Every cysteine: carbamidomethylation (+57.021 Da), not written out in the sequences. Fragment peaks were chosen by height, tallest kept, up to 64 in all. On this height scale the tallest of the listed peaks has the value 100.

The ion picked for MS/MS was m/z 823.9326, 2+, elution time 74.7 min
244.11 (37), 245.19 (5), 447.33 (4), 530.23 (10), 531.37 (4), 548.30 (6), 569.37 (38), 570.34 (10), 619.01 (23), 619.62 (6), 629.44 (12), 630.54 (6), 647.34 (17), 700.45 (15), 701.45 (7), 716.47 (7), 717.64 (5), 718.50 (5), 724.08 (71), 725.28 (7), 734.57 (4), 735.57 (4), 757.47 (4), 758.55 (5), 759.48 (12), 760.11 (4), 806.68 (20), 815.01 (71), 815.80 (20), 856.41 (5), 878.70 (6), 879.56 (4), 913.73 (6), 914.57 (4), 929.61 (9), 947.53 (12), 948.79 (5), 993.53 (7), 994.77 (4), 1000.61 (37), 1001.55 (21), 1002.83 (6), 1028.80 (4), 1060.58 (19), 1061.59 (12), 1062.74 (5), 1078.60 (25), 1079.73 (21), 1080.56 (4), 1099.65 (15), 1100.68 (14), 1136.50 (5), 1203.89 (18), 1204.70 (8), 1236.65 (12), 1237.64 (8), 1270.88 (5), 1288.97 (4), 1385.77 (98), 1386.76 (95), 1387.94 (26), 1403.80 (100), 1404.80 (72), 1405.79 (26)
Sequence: EAPIHVSNVMPLDPK
Match probability: 99%
Not ruled out: none
Theoretical neutral mass: 1645.8498 Da
Bond coverage: 9 of 14
Observed mass: 1645.851 Da
Matched peaks: y2 = 244.11, y5 = 569.37, y6 = 700.45, y9 = 1000.61, y10 = 1099.65, y11 = 1236.65, y11^2 = 619.01, y13^2 = 724.08, y14^2 = 759.48, b5 = 548.30, b6 = 647.34, b7 = 734.57, b9 = 947.53, b10 = 1078.60, b13 = 1403.80, b5-H2O = 530.23, b6-H2O = 629.44, b7-H2O = 716.47, b9-H2O = 929.61, b10-H2O = 1060.58, b13-H2O = 1385.77, precursor-H2O^2 = 815.01, y5+i = 570.34, b6-H2O+i = 630.54, y6+i = 701.45, y9+i = 1001.55, b10+i = 1079.73, y11+i = 1237.64, b13-H2O+i = 1386.76, b13+i = 1404.80

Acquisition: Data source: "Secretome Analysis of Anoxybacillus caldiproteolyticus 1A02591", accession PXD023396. The biological source of the sample is Thermaerobacillus caldiproteolyticus. Proteins were cut into peptides with trypsin. Spectra were acquired by CID fragmentation; the instrument was LTQ Orbitrap Elite. Low-resolution MS/MS; allow 0.5 m/z on fragment masses.